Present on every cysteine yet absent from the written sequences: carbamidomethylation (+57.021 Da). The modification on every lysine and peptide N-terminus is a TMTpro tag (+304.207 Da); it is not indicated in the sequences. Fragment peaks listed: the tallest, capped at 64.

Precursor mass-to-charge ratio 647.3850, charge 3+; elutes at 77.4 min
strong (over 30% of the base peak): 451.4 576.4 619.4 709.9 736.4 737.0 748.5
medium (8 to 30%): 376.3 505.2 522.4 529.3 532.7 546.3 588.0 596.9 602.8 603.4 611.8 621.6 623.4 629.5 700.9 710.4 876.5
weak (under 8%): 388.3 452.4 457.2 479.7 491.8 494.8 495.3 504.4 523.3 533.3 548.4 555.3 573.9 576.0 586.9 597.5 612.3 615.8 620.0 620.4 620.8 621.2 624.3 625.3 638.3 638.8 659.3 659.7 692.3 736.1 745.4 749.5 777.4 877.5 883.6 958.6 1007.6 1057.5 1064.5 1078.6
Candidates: {"AESGVPIVM[Oxidation]LTAK": "99%"}
Modifications: oxidation on M9; Molecular formula: C74[13C]14H152N16[15N]4O25S; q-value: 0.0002; Order taken from the database: S3-V5
Ion assignments: b1 at 376.3, y1 at 451.4, y1 M+1 at 452.4, y6^2 at 491.8, y2-18 at 504.4, b2 at 505.2, y2 at 522.4, y2 M+1 at 523.3, b8^2 at 529.3, y7^2 at 548.4, y8-18^2 at 588.0, y8^2 at 596.9, b9^2 at 602.8, y3 at 623.4, y3 M+1 at 624.3, b11-18^2 at 700.9, b11^2 at 709.9, y4 at 736.4, b5 at 748.5, b5 M+1 at 749.5, y5 at 883.6, b7 at 958.6

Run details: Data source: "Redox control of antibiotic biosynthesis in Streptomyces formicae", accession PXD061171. The sample was prepared from Streptomyces formicae. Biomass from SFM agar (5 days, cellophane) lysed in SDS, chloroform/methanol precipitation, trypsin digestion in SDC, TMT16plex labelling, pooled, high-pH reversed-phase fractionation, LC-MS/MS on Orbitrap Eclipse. Recorded for this sample: material: whole-cell biomass; medium: SFM agar; time: 5 days growth. Digestion enzyme: trypsin. Fragmentation: CID; instrument: Orbitrap Eclipse. Low-resolution MS/MS; allow 0.5 m/z on fragment masses.